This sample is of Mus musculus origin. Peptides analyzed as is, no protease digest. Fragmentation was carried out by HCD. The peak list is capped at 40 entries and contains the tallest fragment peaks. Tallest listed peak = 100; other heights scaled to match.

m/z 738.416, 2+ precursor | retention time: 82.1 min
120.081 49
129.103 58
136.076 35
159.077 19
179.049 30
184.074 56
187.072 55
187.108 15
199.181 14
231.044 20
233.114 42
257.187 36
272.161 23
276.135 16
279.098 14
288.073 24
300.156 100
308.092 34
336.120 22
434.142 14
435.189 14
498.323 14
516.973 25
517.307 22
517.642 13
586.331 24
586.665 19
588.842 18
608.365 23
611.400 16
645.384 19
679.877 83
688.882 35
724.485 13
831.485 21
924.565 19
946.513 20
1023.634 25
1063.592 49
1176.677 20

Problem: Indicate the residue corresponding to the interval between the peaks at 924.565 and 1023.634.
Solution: The residue matching the gap of 99.069 is valine (V), residue mass 99.068.

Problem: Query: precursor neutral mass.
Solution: Result 1474.817 Da; calc: (m/z − 1.00728) × 2.

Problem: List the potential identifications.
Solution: GEIIGKRGIVGYDV (0.99)

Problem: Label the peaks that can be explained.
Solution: {"immonium Y": 136.076, "a2+": 159.077, "b2+": 187.072, "y2+": 233.114, "a3+": 272.161, "int YD": 279.098, "b3+": 300.156, "int GYD": 336.120, "y4-H2O+": 435.189, "y11++": 588.842, "y12++": 645.384, "b13++": 679.877, "b9+": 924.565, "b10+": 1023.634, "y10+": 1063.592, "y11+": 1176.677}

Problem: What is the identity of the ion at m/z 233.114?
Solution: Peak m/z 233.114 -> y2+: the last 2 residues (DV), charge 1+.